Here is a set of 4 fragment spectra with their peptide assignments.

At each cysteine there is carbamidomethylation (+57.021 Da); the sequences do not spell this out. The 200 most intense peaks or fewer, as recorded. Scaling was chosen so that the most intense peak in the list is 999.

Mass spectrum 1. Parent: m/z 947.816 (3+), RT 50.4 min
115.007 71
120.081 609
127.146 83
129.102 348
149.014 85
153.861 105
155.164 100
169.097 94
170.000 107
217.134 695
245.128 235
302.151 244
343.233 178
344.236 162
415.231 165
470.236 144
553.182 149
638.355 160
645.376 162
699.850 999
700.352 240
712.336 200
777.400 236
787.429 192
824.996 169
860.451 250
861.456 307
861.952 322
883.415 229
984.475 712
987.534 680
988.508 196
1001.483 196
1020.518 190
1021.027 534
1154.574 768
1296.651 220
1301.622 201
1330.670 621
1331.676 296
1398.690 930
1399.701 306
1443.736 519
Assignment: KQFLQAAEAIDDIPFGITSNSDVFSK
Reliability: 90%
Close rivals: -
Fragment ions: 699.850 = y13++, 1398.690 = y13+, 1154.574 = y11+, 984.475 = y9+, 217.134 = int. PF-CO, 987.534 = b9+, 1330.670 = b12+, 120.081 = Imm-F, 1443.736 = b13+, 129.102 = y1-H2O+, 1399.701 = y13+ M+1, 1331.676 = b12+ M+1, 302.151 = int. PFG, 700.352 = y13++ M+1, 245.128 = int. PF, 883.415 = y8+, 1301.622 = y12+, 645.376 = b5+

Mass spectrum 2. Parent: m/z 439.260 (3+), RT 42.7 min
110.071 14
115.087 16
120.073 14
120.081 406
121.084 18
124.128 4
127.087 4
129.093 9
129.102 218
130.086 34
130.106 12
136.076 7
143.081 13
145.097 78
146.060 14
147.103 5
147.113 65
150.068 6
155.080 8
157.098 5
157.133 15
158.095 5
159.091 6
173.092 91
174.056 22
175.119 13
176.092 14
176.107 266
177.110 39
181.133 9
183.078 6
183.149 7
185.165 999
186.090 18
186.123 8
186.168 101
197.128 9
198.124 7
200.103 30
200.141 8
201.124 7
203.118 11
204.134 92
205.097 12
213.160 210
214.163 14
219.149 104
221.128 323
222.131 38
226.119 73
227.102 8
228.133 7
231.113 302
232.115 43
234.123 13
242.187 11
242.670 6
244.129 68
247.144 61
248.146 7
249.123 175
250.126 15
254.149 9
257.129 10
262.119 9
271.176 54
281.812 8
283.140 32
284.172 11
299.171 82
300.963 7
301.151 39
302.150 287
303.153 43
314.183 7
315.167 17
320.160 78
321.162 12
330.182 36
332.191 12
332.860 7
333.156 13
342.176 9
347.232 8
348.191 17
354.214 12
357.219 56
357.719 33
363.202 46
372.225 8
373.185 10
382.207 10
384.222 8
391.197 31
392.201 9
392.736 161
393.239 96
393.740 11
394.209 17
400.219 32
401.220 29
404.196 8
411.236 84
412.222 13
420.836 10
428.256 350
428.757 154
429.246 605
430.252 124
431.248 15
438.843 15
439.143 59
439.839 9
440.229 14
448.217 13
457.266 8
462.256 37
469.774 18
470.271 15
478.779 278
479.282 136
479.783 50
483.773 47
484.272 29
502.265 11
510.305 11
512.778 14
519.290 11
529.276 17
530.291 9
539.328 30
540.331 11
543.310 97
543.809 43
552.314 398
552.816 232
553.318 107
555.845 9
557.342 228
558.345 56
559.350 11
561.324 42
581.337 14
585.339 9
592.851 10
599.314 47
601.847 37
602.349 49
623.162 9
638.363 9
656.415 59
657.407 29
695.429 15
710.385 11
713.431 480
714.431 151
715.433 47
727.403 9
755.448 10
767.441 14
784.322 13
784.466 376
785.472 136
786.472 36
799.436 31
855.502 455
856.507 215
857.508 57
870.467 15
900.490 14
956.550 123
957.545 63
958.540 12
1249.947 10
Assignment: LVFTAAGVKPQGK
Reliability: 90%
Close rivals: -
Fragment ions: 185.165 = a2+, 429.246 = y4+, 713.431 = y7+, 855.502 = y9+, 120.081 = Imm-F, 552.314 = y11++, 784.466 = y8+, 428.256 = y9++, 221.128 = int. FT-CO, 231.113 = int. FT-H2O, 302.150 = int. FTA-H2O, 478.779 = y10++, 552.816 = y11++ M+1, 557.342 = y5+, 129.102 = y1-H2O+, 856.507 = y9+ M+1, 213.160 = b2+, 249.123 = int. FT, 392.736 = y8++, 428.757 = y9++ M+1, 714.431 = y7+ M+1, 785.472 = y8+ M+1, 479.282 = y10++ M+1, 430.252 = y4+ M+1, 956.550 = y10+, 553.318 = y11++ M+2, 219.149 = int. VF-CO, 186.168 = a2+ M+1, 543.310 = y11-H2O++, 393.239 = y8++ M+1, 204.134 = y2+, 173.092 = int. TA, 411.236 = y4-H2O+, 299.171 = int. AAGV, 320.160 = int. FTA, 145.097 = int. TA-CO, 226.119 = int. PQ, 244.129 = int. TAA, 147.113 = y1+, 247.144 = int. VF, 656.415 = y6+, 857.508 = y9+ M+2, 357.219 = y7++, 558.345 = y5+ M+1, 479.783 = y10++ M+2, 602.349 = y12++ M+1, 715.433 = y7+ M+2, 303.153 = int. FTA-H2O M+1, 543.809 = y11-H2O++ M+1, 232.115 = int. FT-H2O M+1, 301.151 = int. TAAG, 222.131 = int. FT-CO M+1, 601.847 = y12++, 786.472 = y8+ M+2, 330.182 = int. VFT-H2O, 130.086 = y1-NH3+, 357.719 = y7++ M+1, 283.140 = int. PQG, 391.197 = int. FTAA, 200.103 = int. AAG, 469.774 = y10-H2O++, 121.084 = Imm-F M+1, 348.191 = int. VFT, 315.167 = y3-NH3+, 115.087 = int. AA-CO, 250.126 = int. FT M+1, 214.163 = b2+ M+1, 767.441 = y8-NH3+, 412.222 = y4-NH3+, 143.081 = int. AA, 354.214 = int. KPQ, 332.191 = y3+, 321.162 = int. FTA M+1, 130.106 = y1-H2O+ M+1, 559.350 = y5+ M+2, 393.740 = y8++ M+2, 585.339 = b12++, 392.201 = int. FTAA M+1, 155.080 = int. TA-H2O, 384.222 = y8-NH3++, 186.123 = y2-H2O+, 228.133 = int. AGV, 248.146 = int. VF M+1, 198.124 = int. PQ-CO, 314.183 = y3-H2O+, 157.098 = int. GV

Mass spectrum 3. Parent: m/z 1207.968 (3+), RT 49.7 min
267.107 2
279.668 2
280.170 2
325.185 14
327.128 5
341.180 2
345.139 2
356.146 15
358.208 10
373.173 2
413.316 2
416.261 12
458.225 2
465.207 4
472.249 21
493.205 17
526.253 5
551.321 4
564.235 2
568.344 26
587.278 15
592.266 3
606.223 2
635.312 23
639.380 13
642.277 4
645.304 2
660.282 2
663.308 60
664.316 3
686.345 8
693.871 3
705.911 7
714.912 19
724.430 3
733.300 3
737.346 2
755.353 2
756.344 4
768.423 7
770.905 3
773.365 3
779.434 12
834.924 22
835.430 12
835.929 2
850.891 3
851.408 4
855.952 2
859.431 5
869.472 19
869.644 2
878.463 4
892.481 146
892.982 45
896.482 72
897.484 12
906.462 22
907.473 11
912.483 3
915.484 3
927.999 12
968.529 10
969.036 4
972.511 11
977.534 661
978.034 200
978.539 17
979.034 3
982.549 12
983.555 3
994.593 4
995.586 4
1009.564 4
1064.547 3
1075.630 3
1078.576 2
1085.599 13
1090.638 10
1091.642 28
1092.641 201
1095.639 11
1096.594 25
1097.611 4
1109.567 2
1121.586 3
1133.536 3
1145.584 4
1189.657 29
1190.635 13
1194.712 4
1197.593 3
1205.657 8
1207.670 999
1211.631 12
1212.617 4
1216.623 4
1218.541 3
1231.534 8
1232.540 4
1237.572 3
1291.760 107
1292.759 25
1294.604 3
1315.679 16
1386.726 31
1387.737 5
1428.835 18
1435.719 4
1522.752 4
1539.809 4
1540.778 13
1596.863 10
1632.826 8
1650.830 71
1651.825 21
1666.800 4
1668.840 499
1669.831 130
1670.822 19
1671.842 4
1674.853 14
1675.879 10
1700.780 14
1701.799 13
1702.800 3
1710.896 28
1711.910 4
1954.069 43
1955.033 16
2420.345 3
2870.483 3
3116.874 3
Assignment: [Carbamyl]-KIWHHTFYNELRVAPEEHPVLLTEAPLNPK
Reliability: 90%
Close rivals: -
Fragment ions: 977.534 = y18++, 1668.840 = b12+, 978.034 = y18++ M+1, 892.481 = y16++, 1669.831 = b12+ M+1, 1291.760 = y12+, 1650.830 = b12-H2O+, 892.982 = y16++ M+1, 1954.069 = y18+, 568.344 = y5+, 1292.759 = y12+ M+1, 834.924 = b12++, 1651.825 = b12-H2O+ M+1, 1670.822 = b12+ M+2, 869.472 = y8+, 714.912 = y13++, 493.205 = int. PEEH, 978.539 = y18++ M+2, 356.146 = int. PEE, 325.185 = int. PLN, 639.380 = y6+, 779.434 = y14++, 835.430 = b12++ M+1, 927.999 = y17++, 982.549 = y9+, 1095.639 = y10+, 968.529 = y18-H2O++, 358.208 = y3+, 768.423 = y7+, 705.911 = y13-H2O++, 1194.712 = y11+, 551.321 = y5-NH3+, 969.036 = y18-H2O++ M+1, 983.555 = y9+ M+1, 979.034 = y18++ M+3, 341.180 = y3-NH3+, 267.107 = int. EH, 835.929 = b12++ M+2

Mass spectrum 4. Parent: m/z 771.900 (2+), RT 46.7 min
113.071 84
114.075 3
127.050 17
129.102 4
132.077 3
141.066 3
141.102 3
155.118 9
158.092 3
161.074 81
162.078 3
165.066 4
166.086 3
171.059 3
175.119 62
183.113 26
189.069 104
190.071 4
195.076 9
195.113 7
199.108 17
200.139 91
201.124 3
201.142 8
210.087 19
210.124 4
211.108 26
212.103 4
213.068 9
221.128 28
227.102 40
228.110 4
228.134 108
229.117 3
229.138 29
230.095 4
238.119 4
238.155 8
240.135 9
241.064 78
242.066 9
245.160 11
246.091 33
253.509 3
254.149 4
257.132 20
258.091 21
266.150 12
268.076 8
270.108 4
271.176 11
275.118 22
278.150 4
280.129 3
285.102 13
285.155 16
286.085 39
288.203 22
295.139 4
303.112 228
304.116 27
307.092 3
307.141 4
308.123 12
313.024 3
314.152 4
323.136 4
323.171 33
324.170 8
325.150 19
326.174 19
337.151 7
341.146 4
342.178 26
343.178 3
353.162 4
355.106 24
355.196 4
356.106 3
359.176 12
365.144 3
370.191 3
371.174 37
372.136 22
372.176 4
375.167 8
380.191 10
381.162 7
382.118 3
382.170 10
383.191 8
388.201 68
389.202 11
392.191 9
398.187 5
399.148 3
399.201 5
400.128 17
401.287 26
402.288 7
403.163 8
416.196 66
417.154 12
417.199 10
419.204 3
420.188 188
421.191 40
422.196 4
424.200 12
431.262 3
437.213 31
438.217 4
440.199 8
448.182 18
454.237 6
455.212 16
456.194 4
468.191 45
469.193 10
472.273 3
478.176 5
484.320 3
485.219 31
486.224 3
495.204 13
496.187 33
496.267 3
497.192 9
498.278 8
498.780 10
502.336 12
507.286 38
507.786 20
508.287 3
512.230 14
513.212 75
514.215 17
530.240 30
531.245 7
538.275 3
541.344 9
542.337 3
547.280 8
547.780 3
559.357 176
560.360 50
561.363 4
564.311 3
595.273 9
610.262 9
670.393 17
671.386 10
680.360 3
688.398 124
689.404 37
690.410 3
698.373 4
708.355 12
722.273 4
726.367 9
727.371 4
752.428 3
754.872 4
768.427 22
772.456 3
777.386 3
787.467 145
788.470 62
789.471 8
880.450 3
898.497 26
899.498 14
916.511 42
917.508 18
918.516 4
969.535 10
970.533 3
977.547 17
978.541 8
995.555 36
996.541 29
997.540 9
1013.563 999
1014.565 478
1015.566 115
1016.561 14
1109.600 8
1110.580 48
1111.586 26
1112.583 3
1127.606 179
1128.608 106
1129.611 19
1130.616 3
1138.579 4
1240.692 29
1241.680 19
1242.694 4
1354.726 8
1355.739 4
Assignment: GMNLNPEVEGTLIR
Reliability: 99%
Close rivals: -
Fragment ions: 1013.563 = y9+, 1014.565 = y9+ M+1, 303.112 = b3+, 1127.606 = y10+, 559.357 = y5+, 787.467 = y7+, 688.398 = y6+, 1015.566 = y9+ M+2, 228.134 = int. NL, 1128.608 = y10+ M+1, 189.069 = b2+, 200.139 = int. NL-CO, 161.074 = a2+, 513.212 = b5-NH3+, 388.201 = a4+, 416.196 = b4+, 788.470 = y7+ M+1, 175.119 = y1+, 560.360 = y5+ M+1, 1110.580 = y10-NH3+, 916.511 = y8+, 227.102 = int. PE, 286.085 = b3-NH3+, 507.286 = y9++, 689.404 = y6+ M+1, 995.555 = y9-H2O+, 246.091 = int. MN, 530.240 = b5+, 229.138 = int. NL M+1, 1240.692 = y11+, 996.541 = y9-NH3+, 304.116 = b3+ M+1, 1111.586 = y10-NH3+ M+1, 211.108 = int. EV-H2O, 401.287 = y3+, 898.497 = y8-H2O+, 342.178 = int. NLN, 275.118 = a3+, 288.203 = y2+, 507.786 = y9++ M+1, 1129.611 = y10+ M+2, 917.508 = y8+ M+1, 199.108 = int. PE-CO, 514.215 = b5-NH3+ M+1, 670.393 = y6-H2O+, 455.212 = int. PEVE, 1016.561 = y9+ M+3, 899.498 = y8-H2O+ M+1, 512.230 = b5-H2O+, 285.102 = b3-H2O+, 359.176 = int. MNL, 502.336 = y4+, 389.202 = a4+ M+1, 271.176 = y2-NH3+, 417.199 = b4+ M+1, 498.780 = y9-H2O++ M+1, 997.540 = y9-NH3+ M+1, 610.262 = b6-NH3+, 541.344 = y5-H2O+, 789.471 = y7+ M+2, 498.278 = y9-H2O++, 201.142 = int. NL-CO M+1, 1109.600 = y10-H2O+, 1354.726 = y12+, 531.245 = b5+ M+1, 402.288 = y3+ M+1, 398.187 = b4-H2O+, 190.071 = b2+ M+1, 212.103 = int. NP, 918.516 = y8+ M+2, 323.136 = int. NPE-H2O, 1355.739 = y12+ M+1, 561.363 = y5+ M+2, 341.146 = int. NPE, 171.059 = b2-H2O+, 343.178 = int. NLN M+1, 564.311 = y10++, 201.124 = int. EV-CO, 1112.583 = y10-NH3+ M+2, 484.320 = y4-H2O+, 158.092 = y1-NH3+, 508.287 = y9++ M+2, 1130.616 = y10+ M+3, 690.410 = y6+ M+2, 162.078 = a2+ M+1, 229.117 = int. EV

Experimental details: The sample derives from Homo sapiens. For these spectra the fragmentation method was HCD.